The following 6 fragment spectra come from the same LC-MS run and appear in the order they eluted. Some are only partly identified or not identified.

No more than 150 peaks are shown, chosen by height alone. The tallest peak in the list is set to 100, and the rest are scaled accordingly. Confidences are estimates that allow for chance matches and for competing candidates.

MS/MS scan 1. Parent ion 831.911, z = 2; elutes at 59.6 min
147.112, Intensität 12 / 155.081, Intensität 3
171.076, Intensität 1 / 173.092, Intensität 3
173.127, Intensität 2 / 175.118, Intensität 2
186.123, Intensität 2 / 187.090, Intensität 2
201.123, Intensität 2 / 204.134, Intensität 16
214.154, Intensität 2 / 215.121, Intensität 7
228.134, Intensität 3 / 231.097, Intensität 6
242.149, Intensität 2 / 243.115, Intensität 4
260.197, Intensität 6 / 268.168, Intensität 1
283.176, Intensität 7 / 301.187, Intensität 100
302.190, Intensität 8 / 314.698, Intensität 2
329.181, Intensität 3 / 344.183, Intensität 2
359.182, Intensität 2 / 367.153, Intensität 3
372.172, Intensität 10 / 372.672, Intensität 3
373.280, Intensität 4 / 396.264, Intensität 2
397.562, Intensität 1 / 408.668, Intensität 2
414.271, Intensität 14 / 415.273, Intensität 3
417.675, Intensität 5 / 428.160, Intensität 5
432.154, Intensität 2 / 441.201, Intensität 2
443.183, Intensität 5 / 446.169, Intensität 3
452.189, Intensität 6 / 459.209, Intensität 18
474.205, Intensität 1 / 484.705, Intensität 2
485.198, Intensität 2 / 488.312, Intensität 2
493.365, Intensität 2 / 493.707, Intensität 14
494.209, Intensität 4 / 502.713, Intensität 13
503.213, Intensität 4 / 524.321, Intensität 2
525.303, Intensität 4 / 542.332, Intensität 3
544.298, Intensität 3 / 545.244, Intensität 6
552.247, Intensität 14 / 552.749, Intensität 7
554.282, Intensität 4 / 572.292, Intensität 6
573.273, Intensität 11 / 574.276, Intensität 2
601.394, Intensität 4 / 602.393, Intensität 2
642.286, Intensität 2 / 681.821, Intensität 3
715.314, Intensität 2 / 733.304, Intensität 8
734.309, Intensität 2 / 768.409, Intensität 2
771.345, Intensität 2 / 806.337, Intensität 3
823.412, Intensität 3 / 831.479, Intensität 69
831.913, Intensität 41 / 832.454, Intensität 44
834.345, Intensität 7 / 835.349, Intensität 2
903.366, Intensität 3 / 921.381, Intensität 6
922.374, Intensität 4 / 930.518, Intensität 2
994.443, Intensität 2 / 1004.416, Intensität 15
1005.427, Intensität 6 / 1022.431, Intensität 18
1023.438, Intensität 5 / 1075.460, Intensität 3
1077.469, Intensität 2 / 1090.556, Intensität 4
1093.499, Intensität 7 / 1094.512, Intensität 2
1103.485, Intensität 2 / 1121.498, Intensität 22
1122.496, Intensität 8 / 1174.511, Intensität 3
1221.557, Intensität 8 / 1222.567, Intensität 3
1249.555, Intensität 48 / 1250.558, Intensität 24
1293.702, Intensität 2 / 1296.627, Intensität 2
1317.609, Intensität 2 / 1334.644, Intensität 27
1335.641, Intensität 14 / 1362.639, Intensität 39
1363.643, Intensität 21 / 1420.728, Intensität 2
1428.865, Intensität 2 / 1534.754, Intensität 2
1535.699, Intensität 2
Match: M[Oxidation]LS[Dehydrated]SGVC[Carbamidomethyl]TSTVQLPGK (tentative); else M[Oxidation]LSS[Dehydrated]GVC[Carbamidomethyl]TSTVQLPGK (tentative)
Same sequence; the site is what is uncertain.
Fragment ions (best match):
y1: 147.112
y2: 204.134
y3: 301.187
y4: 414.271
y5: 542.332
y9: 930.518
y10: 1090.556
b5: 474.205
b6: 573.273
b7: 733.304
b8: 834.345
b9: 921.381
b10: 1022.431
b11: 1121.498
b12: 1249.555
b13: 1362.639
y2-H2O: 186.123
y3-H2O: 283.176
y4-H2O: 396.264
y5-NH3: 525.303
b2-H2O: 243.115
b9-H2O: 903.366
b10-H2O: 1004.416
b11-H2O: 1103.485
a11: 1093.499
a12: 1221.557
a13: 1334.644
precursor-NH3(2+): 823.412
precursor(2+): 831.913
PG internal: 155.081
TV-CO internal: 173.127
TV internal: 201.123
QL-CO internal: 214.154
VQ internal: 228.134
QL internal: 242.149
LPG internal: 268.168
TVQ internal: 329.181
y3+i: 302.190
y4+i: 415.273
b6+i: 574.276
b7+i: 734.309
b8+i: 835.349
b10-H2O+i: 1005.427
b10+i: 1023.438
a11+i: 1094.512
b11+i: 1122.496
a12+i: 1222.567
b12+i: 1250.558
a13+i: 1335.641
b13+i: 1363.643

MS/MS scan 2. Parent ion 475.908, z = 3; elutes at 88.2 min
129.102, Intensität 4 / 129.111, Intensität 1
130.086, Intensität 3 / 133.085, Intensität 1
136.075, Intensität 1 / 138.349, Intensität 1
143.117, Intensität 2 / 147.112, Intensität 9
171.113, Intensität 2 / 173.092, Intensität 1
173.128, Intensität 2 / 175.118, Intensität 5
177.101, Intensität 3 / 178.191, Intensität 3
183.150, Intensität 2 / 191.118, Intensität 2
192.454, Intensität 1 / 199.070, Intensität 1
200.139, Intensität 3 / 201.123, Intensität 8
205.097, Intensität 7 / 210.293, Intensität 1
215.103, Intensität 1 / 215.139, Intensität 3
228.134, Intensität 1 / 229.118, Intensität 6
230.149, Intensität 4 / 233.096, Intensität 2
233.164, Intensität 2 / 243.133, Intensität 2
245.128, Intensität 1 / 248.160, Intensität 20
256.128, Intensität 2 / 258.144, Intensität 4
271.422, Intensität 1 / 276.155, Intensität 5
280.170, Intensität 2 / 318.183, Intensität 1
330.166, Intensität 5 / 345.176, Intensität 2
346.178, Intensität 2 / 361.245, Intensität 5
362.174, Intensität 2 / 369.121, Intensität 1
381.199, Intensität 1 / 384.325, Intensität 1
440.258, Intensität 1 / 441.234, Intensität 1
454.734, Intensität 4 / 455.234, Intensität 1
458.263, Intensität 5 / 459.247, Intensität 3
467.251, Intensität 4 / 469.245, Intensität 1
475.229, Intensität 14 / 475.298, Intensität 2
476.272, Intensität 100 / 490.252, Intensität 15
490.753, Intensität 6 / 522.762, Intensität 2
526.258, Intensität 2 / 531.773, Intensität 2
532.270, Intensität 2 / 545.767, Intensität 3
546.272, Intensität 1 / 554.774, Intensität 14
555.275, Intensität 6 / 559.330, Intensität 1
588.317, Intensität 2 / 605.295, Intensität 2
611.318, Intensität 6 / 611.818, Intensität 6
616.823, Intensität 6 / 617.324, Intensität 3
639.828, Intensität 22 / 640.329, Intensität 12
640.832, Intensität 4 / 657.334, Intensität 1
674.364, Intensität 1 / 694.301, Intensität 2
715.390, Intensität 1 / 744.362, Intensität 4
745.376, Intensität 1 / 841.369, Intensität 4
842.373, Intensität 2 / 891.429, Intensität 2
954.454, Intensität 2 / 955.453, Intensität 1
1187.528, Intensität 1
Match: FGLEAFSDS[Formyl]LRR (fairly confident)
Cleavages seen: 9 of 11 | Order not shown by the fragments: S9-R11
Fragment ions:
y1: 175.118
y4: 559.330
y4(2+): 280.170
y5: 674.364
y6(2+): 381.199
y7(2+): 454.734
y8(2+): 490.252
y9(2+): 554.774
y10(2+): 611.318
y11(2+): 639.828
b2: 205.097
b3: 318.183
y5-NH3: 657.334
y6-NH3: 744.362
y7-NH3: 891.429
y9-H2O(2+): 545.767
a2: 177.101
y7(2+)+i: 455.234
y8(2+)+i: 490.753
y9-H2O(2+)+i: 546.272
y9(2+)+i: 555.275
y10(2+)+i: 611.818
y11(2+)+i: 640.329
y11(2+)+2i: 640.832

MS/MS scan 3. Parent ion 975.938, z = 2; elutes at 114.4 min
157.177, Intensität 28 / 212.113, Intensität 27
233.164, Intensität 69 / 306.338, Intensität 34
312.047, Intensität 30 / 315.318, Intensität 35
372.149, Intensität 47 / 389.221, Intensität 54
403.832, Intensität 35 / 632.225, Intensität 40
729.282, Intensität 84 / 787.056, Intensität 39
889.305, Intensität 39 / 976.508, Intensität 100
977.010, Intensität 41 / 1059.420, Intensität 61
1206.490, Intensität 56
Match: FIQENIFGIC[Carbamidomethyl]PHMTED (fairly confident)
Cleavages seen: 6 of 15 | Specificity: one end was not made by the enzyme | Order not shown by the fragments: F1-Q3, E4-I6, G8-I9, H12-D16
Fragment ions:
y5: 632.225
y6: 729.282
y7: 889.305
y9: 1059.420
y10: 1206.490
b3: 389.221
a2: 233.164
QEN internal: 372.149

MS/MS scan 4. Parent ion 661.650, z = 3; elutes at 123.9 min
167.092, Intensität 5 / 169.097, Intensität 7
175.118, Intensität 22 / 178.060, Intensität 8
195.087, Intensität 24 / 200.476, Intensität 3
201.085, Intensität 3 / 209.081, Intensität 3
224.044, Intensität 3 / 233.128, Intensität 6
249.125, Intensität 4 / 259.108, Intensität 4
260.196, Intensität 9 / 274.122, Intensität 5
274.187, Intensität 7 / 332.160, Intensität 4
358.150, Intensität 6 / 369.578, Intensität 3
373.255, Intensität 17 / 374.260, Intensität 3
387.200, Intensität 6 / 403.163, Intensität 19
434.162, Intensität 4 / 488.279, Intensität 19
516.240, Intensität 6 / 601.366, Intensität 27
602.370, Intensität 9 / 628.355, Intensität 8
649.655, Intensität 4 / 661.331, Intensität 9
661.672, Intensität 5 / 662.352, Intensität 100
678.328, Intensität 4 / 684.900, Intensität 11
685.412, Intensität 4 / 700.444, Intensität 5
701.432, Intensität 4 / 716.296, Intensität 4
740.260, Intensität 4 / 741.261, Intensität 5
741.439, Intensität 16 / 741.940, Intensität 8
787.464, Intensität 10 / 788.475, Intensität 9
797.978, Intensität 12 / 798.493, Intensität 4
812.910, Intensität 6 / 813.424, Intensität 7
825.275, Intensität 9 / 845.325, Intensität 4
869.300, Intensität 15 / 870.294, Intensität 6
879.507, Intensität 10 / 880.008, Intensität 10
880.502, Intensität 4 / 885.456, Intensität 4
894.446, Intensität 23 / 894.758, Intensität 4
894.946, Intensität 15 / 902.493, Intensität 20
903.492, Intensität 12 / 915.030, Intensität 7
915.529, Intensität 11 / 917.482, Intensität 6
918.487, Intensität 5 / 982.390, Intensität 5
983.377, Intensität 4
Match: GHYTEGAELVDSVLDVVR and an aluminium ion in place of three protons (+23.958 Da), position not fixed by the fragments (fairly confident)
Fragment ions:
y1: 175.118
y2: 274.187
y3: 373.255
y4: 488.279
y5: 601.366
y6: 700.444
y7: 787.464
y8: 902.493
b2: 195.087
b3: 358.150
b7: 740.260
b8: 869.300
b9: 982.390
y8-NH3: 885.456
a2: 167.092
AE internal: 201.085
y3+i: 374.260
y5+i: 602.370
y8+i: 903.492

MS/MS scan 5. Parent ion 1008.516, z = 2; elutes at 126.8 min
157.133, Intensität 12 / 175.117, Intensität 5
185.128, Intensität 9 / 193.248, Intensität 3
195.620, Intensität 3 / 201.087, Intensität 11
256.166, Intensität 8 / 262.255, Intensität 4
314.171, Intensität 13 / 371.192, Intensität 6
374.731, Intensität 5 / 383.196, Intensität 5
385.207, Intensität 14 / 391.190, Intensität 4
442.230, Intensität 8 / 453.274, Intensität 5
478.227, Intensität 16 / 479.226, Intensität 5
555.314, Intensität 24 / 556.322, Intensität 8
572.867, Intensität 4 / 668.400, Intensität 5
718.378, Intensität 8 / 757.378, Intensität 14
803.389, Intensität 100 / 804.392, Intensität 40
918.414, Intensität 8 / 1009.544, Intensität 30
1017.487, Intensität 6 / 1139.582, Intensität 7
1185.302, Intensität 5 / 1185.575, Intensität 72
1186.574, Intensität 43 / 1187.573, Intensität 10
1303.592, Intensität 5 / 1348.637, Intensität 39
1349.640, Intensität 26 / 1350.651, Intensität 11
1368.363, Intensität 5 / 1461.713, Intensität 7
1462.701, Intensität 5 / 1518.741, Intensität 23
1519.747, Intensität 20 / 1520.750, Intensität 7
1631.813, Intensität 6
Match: AIAELGIYPAVDPLDSTS[Formyl]R (tentative); else AIAELGIYPAVDPLDST[Formyl]SR (doubtful); else AIAELGIYPAVDPLDS[Formyl]TSR (doubtful)
Same sequence; the site is what is uncertain.
Fragment ions (best match):
y1: 175.117
y3: 391.190
y4: 478.227
y7: 803.389
y8: 918.414
y9: 1017.487
y11: 1185.575
y12: 1348.637
y13: 1461.713
y14: 1518.741
y15: 1631.813
b2: 185.128
b3: 256.166
b4: 385.207
b6: 555.314
b7: 668.400
a2: 157.133
AE internal: 201.087
IAE internal: 314.171
AELG internal: 371.192
y4+i: 479.226
b6+i: 556.322
y7+i: 804.392
y11+i: 1186.574
y11+2i: 1187.573
y12+i: 1349.640
y12+2i: 1350.651
y14+i: 1519.747
y14+2i: 1520.750

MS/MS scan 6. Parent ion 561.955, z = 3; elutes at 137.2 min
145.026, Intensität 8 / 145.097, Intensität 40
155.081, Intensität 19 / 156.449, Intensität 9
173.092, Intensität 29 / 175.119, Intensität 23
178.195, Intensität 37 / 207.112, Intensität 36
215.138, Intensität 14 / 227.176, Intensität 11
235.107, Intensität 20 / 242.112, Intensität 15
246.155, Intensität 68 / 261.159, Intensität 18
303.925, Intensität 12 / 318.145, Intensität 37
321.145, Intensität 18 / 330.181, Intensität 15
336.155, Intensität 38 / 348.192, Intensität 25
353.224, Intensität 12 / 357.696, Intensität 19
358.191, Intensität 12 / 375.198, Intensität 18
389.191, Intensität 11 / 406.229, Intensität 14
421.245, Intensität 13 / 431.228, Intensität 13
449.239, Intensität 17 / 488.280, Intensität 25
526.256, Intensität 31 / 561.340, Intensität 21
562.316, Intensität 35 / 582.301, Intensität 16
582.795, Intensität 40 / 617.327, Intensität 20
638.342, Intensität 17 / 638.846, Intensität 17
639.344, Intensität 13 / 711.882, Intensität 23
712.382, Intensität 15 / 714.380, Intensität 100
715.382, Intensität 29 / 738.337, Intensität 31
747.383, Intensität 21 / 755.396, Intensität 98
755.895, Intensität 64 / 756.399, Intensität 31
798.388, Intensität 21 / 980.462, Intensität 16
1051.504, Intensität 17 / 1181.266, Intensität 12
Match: ATSFLLALEPELEAR, carrying an aluminium ion in place of three protons (+23.958 Da) at an undetermined site (fairly confident)
Fragment ions:
y1: 175.119
y2: 246.155
y3: 375.198
y4: 488.280
y5: 617.327
y6: 714.380
y6(2+): 357.696
y8: 980.462
y9: 1051.504
y9(2+): 526.256
y10(2+): 582.795
b2: 173.092
y13-H2O(2+): 747.383
y14-NH3(2+): 798.388
b2-H2O: 155.081
b3-H2O: 242.112
a2: 145.097
SF-CO internal: 207.112
LL internal: 227.176
SF internal: 235.107
FL internal: 261.159
TSF-H2O internal: 318.145
SFL-H2O internal: 330.181
TSF internal: 336.155
SFL internal: 348.192
TSFL internal: 449.239
y6+i: 715.382

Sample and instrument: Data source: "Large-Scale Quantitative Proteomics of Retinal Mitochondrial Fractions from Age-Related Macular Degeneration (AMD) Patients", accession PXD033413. Material from Homo sapiens was analysed. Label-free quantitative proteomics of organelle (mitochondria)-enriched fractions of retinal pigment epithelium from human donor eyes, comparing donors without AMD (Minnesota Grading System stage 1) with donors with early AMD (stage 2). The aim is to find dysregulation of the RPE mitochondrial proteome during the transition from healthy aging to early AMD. Sample conditions: material: retinal pigment epithelium, organelle-enriched fraction; clinical group: no AMD (Minnesota Grading System stage 1). The protease used was trypsin. Spectra from Orbitrap Fusion Lumos.